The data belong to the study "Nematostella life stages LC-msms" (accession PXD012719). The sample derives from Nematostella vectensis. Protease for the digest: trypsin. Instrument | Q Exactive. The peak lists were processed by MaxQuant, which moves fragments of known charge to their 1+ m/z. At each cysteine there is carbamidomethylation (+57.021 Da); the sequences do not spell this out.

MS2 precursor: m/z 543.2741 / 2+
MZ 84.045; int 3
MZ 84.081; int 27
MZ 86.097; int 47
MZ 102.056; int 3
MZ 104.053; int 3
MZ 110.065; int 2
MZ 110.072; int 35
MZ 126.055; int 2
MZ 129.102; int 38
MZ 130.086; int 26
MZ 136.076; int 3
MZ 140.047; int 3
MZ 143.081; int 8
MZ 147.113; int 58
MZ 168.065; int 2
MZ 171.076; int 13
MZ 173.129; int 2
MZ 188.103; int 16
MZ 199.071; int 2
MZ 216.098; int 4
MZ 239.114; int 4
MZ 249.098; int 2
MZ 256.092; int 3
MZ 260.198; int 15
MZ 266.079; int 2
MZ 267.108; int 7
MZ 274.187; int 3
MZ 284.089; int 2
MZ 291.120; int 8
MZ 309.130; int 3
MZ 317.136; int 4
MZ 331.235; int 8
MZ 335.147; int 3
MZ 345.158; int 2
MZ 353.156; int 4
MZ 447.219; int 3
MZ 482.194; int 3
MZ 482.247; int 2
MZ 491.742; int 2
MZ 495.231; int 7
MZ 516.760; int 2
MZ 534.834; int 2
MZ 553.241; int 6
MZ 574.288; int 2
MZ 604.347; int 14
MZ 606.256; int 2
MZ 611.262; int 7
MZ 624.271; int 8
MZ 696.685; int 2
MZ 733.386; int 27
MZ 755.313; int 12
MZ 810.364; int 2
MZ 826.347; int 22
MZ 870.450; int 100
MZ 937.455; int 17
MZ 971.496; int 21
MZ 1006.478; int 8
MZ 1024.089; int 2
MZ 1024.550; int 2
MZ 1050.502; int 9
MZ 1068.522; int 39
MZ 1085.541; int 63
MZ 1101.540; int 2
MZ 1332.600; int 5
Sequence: NTHEAAMAIK, 0.99
Mods: none; Matched intensity: 78%; Cleavages seen: 9 of 9; Protein: Large ribosomal subunit protein uL22 (NEMVEDRAFT_v1g162224, A7RSF0); Protein positions: 28-37; Protein's organism: Nematostella vectensis; Order not fixed by the main ion series: none
What each peak is: 147.113 (y1); 260.198 (y2); 331.235 (y3); 604.347 (y6); 733.386 (y7); 870.450 (y8); 971.496 (y9); 216.098 (b2); 353.156 (b3); 482.194 (b4); 553.241 (b5); 624.271 (b6); 755.313 (b7); 826.347 (b8); 129.102 (y1-H2O); 130.086 (y1-NH3); 199.071 (b2-NH3); 335.147 (b3-H2O); 606.256 (b6-H2O); 188.103 (a2); 1085.541 (precursor); 143.081 (internal-AA); 239.114 (internal-TH); 249.098 (internal-HE-H2O); 267.108 (internal-HE); 345.158 (internal-AAMA); 84.045 (imm. E-H2O); 84.081 (imm. K-NH3); 86.097 (imm. L/I); 102.056 (imm. E); 104.053 (imm. M); 110.072 (imm. H)